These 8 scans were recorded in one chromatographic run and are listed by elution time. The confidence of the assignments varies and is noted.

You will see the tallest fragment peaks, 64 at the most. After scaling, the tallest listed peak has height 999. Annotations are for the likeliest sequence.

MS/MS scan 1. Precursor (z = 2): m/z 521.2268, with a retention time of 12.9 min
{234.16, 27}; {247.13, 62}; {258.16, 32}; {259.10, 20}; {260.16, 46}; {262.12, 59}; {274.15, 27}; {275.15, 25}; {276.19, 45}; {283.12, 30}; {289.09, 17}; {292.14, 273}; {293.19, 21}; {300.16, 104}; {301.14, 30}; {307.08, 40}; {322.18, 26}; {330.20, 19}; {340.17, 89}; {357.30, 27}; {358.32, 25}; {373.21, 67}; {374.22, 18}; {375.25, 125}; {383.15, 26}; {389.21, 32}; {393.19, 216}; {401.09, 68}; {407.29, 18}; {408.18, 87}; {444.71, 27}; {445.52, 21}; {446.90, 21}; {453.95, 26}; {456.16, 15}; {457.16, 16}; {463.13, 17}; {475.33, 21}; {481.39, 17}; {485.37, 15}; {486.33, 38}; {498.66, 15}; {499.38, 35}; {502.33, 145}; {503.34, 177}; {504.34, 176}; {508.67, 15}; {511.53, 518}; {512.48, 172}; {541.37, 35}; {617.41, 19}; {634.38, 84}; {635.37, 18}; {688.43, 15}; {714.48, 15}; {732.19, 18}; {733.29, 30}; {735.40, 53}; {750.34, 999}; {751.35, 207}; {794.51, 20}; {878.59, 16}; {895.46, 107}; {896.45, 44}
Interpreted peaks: y2 307.08, y3 408.18, y6 750.34, b2 292.14, b3 389.21, b4 503.34, b5 634.38, b6 735.40, b7 895.46, y6-NH3 733.29, b2-H2O 274.15, b4-NH3 486.33, a4 475.33, y6 M+1 751.35, b7 M+1 896.45
First choice: YKPNMTC[+57.0215]Q (prob. 0.99)

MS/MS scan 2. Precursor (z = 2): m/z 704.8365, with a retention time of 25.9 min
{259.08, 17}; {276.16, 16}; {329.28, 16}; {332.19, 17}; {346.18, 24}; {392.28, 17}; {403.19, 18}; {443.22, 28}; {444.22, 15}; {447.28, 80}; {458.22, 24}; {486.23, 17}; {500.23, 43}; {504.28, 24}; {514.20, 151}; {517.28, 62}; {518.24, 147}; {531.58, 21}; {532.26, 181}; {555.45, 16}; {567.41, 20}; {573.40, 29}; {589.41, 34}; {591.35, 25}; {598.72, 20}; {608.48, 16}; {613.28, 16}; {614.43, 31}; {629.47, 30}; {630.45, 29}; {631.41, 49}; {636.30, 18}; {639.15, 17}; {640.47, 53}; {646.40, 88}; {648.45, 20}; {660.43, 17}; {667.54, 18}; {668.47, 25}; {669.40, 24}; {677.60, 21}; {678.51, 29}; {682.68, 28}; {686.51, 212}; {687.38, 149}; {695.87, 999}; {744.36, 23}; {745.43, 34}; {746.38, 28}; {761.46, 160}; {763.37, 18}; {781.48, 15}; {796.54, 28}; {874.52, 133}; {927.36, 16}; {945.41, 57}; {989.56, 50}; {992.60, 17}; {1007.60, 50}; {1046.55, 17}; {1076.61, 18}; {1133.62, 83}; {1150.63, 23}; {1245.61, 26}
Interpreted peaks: y3 346.18, y4 447.28, y6 646.40, y7 761.46, y8 874.52, y9 989.56, y11 1133.62, y11++ 567.41, b7 763.37, y6-NH3 629.47, y7-NH3 744.36, b5-H2O 517.28, b5-NH3 518.24, b6-NH3 631.41, b7-H2O 745.43, b9-NH3 945.41, b12-NH3 1245.61, prec-H2O++ 695.87
First choice: QFGSDLDQATQAK (prob. 0.99)

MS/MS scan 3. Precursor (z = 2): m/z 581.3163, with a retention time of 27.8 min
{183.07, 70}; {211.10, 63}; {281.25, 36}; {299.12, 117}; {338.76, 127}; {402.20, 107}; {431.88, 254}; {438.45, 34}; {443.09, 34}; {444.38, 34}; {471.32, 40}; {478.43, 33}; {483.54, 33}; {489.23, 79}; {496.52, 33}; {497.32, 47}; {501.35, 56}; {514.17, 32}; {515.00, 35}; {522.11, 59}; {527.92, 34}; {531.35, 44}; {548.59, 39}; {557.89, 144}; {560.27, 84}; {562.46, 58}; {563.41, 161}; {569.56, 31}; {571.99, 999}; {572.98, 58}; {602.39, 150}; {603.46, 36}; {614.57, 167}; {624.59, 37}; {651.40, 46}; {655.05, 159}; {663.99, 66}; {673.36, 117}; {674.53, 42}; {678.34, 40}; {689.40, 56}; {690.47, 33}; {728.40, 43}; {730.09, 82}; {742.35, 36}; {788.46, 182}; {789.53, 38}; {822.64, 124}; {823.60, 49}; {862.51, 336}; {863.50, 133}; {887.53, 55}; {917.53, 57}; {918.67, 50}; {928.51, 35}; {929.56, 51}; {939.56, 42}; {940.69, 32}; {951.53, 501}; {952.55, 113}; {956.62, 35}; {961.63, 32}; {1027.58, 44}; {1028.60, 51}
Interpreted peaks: y3 402.20, y4 501.35, y5 602.39, y6 673.36, y7 788.46, y8 951.53, b2 211.10, b4 489.23, b5 560.27, b4-H2O 471.32, b7-H2O 742.35, a2 183.07, prec-H2O++ 571.99, y5 M+1 603.46, y6 M+1 674.53, y7 M+1 789.53, y8 M+1 952.55
First choice: PIYDATVVQR (prob. 0.99)

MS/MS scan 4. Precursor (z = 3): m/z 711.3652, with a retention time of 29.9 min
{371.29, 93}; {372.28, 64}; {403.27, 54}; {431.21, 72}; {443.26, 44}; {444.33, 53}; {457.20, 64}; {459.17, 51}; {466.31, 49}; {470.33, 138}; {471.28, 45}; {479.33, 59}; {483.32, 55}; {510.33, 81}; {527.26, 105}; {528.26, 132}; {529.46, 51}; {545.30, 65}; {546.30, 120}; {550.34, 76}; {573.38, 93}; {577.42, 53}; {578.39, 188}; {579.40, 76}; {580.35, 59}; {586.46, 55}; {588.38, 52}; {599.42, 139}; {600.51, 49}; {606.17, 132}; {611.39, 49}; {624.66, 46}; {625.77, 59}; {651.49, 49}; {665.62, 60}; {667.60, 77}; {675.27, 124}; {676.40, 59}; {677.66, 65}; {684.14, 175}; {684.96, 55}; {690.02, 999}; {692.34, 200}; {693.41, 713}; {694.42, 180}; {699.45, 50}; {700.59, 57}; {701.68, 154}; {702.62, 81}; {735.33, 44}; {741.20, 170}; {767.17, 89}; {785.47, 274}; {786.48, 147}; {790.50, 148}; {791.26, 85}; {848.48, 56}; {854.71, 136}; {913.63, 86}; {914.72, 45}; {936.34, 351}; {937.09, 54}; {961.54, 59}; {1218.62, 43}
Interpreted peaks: y3 371.29, y4 470.33, y5 599.42, y7 785.47, y8 913.63, y11++ 667.60, y12++ 741.20, y13++ 790.50, y14++ 854.71, y15++ 936.34, b5 651.49, b7 961.54, b8++ 545.30, b9 1218.62, b12++ 767.17, y4 M+1 471.28, y5 M+1 600.51, y7 M+1 786.48, y8 M+1 914.72
First choice: M[+15.9949]IYKVFYQEKADEVPVR isolated at M+1 (prob. 0.95)

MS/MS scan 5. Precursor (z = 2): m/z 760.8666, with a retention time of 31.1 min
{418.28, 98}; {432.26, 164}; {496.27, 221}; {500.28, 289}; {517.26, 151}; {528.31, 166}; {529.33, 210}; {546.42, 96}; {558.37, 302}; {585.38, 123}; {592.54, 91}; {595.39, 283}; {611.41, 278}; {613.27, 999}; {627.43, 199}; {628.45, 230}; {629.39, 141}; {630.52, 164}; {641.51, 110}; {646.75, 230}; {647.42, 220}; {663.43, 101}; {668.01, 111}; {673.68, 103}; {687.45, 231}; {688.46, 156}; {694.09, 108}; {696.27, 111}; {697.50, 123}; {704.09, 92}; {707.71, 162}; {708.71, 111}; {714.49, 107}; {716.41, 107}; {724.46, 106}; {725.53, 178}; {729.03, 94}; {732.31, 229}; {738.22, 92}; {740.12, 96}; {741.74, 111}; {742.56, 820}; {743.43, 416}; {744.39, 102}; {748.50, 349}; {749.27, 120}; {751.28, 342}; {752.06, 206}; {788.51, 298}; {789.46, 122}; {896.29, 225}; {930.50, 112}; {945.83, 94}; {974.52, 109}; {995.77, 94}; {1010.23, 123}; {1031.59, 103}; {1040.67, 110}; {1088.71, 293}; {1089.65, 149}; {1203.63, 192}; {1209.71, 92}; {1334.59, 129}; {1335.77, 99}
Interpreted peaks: y3 418.28, y4 517.26, y5 630.52, y6 687.45, y7 788.51, y8 974.52, y9 1031.59, y10 1088.71, y11 1203.63, y12 1334.59, y12++ 668.01, b4 432.26, b6 546.42, b7 732.31, y4-NH3 500.28, b6-H2O 528.31, b6-NH3 529.33, prec-H2O++ 751.28, y7 M+1 789.46, y10 M+1 1089.65, y12 M+1 1335.77
First choice: GKMDGGWTGIVNER isolated at M+1 (prob. 0.99)

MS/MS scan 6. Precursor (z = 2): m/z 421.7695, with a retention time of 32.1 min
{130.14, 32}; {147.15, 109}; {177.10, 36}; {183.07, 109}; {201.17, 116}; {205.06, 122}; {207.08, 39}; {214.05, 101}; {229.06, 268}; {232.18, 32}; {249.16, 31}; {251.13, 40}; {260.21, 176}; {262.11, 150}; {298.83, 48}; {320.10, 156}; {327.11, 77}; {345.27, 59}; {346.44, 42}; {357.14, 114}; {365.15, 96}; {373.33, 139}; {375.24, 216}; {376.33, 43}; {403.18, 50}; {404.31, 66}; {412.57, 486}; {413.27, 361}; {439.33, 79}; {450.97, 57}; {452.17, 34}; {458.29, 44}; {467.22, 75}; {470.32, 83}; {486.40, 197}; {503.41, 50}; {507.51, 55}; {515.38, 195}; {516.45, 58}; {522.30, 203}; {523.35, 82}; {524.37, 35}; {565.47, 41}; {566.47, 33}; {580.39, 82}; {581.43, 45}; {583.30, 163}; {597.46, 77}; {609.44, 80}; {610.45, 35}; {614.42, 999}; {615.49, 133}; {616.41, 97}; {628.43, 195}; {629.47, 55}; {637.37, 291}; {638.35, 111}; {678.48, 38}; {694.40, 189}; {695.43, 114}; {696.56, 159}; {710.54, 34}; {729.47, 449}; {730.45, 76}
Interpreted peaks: y1 147.15, y2 260.21, y3 373.33, y4 486.40, y5 614.42, y6 729.47, b2 229.06, b3 357.14, b4 470.32, b5 583.30, b6 696.56, y1-NH3 130.14, y5-NH3 597.46, b6-H2O 678.48, a2 201.17, prec-H2O++ 412.57, y5 M+1 615.49, y6 M+1 730.45
First choice: LDQLILK (prob. 0.99)

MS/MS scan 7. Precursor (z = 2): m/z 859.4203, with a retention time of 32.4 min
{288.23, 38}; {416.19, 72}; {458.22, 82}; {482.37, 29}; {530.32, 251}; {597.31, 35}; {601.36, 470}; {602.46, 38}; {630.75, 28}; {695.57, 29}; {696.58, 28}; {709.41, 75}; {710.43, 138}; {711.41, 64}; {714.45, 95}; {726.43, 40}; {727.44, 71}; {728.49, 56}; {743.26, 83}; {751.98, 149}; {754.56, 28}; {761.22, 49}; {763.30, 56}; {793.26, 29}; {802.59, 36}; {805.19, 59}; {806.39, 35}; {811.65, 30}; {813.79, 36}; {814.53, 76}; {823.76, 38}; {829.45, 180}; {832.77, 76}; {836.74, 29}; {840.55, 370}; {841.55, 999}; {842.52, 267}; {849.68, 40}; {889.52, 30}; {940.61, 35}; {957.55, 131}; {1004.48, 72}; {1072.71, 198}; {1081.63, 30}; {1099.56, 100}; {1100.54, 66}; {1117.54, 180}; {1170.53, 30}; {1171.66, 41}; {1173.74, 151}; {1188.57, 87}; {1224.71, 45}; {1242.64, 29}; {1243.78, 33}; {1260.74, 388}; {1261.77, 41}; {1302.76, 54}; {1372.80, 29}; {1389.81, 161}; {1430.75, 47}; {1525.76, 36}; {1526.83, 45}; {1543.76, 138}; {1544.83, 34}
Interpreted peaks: y2 288.23, y3 416.19, y4 530.32, y5 601.36, y6 714.45, y7 829.45, y8 957.55, y9 1072.71, y10 1173.74, y11 1260.74, y11++ 630.75, y12 1389.81, y12++ 695.57, y13++ 751.98, y14++ 802.59, b4 458.22, b7 761.22, b8 889.52, b9 1004.48, b10 1117.54, b11 1188.57, b13 1430.75, b14 1543.76, y8-NH3 940.61, y11-H2O 1242.64, b7-H2O 743.26, b10-H2O 1099.56, b11-H2O 1170.53, b11-NH3 1171.66, b14-H2O 1525.76, b14-NH3 1526.83, y5 M+1 602.46, y11 M+1 1261.77, b14 M+1 1544.83
First choice: NTLESTDQDIANQIR (prob. 0.99)

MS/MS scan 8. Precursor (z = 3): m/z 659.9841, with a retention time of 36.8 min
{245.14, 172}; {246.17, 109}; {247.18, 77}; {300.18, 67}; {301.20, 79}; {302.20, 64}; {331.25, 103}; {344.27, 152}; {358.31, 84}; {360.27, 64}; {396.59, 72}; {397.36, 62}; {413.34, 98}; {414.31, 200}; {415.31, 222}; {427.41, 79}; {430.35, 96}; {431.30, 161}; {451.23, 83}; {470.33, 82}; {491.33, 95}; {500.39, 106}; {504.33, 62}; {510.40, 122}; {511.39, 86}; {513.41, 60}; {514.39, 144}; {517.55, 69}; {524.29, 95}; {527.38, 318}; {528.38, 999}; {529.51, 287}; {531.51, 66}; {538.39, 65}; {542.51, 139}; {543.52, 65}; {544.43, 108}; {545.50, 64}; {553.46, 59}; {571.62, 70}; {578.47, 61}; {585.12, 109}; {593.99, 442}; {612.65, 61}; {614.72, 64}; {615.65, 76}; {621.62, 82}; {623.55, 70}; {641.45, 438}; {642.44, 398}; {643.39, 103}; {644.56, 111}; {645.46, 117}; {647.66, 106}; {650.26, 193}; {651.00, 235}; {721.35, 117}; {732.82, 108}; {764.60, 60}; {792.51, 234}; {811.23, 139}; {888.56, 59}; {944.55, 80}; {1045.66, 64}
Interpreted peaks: y3 451.23, y5++ 331.25, y6 792.51, y13++ 732.82, y14++ 811.23, b5 358.31, b6 514.39, b10 944.55, b13++ 593.99, b16++ 764.60, b8-H2O or b14-H2O++ 650.26
First choice: SGGGVRPGFEGGQMPLFQ[+0.9840]R (prob. 0.45)

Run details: The material is from Bacillus subtilis subsp. subtilis str. 168. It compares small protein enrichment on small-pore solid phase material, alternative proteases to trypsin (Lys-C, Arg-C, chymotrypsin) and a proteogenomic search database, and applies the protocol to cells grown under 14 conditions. Sample conditions: strain: 168 trp+; material: cells (intracellular proteins); extract: Arg-C digest; method: LTQ Orbitrap Elite, CID. The digest was prepared with trypsin. The peptide ions were fragmented by CID. Fragment masses are of low resolution, good to about 0.5 m/z.